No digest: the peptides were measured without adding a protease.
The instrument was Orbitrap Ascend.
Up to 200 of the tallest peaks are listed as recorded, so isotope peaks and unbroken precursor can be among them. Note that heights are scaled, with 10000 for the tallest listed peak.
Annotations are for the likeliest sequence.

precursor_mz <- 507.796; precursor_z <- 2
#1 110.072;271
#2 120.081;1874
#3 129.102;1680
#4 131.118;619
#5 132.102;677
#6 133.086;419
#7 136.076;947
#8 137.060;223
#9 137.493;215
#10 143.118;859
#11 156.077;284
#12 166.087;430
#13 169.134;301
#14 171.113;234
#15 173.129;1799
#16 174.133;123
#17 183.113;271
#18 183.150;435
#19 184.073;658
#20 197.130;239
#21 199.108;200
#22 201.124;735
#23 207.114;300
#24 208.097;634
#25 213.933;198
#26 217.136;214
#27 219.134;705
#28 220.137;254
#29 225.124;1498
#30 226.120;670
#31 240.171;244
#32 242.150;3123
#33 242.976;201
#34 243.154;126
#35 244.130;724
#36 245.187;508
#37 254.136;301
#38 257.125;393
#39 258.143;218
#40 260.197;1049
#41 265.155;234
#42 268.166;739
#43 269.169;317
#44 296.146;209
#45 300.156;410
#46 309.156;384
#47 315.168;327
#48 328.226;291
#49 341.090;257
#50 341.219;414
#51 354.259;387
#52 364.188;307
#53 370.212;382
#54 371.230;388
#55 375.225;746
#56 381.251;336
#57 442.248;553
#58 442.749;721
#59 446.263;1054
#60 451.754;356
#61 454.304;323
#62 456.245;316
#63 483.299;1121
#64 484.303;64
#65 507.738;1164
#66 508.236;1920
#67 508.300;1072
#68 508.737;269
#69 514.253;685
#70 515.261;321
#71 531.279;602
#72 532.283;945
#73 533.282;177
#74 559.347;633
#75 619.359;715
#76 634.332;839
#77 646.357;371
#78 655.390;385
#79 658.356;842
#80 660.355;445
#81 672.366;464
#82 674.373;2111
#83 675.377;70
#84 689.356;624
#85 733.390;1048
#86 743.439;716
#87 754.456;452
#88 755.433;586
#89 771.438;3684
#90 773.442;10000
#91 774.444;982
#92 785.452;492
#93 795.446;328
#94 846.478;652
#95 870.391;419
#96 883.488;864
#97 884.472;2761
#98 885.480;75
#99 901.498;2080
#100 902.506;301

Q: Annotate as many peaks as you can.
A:
132.102  y1
260.197  y2
375.225  y3
446.263  y4
559.347  y5
674.373  y6
773.442  y7
901.498  y8
242.150  b2
341.219  b3
456.245  b4
883.488  b8
442.248  b8^2
755.433  y7-H2O
884.472  y8-NH3
225.124  b2-NH3
244.130  internal DK
300.156  internal DLA
315.168  internal ADK
243.154  b2 iso1
675.377  y6 iso1
774.444  y7 iso1
885.480  y8-NH3 iso1
902.506  y8 iso1

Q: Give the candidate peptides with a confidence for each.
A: IQVDLADKL
Reliability: confident, 99%
Close rivals: none found

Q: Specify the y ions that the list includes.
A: y1, y2, y3, y4, y5, y6, y7 and y8.

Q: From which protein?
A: Nuclear pore complex protein Nup155 (NUP155, O75694), residues 1044 to 1052.

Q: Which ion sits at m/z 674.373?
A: Identity of m/z 674.373: y6 - the last 6 residues (DLADKL), charge 1+.

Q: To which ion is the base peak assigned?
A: The peak at m/z 773.442 is assigned to y7, which represents the last 7 residues (VDLADKL), charge 1+.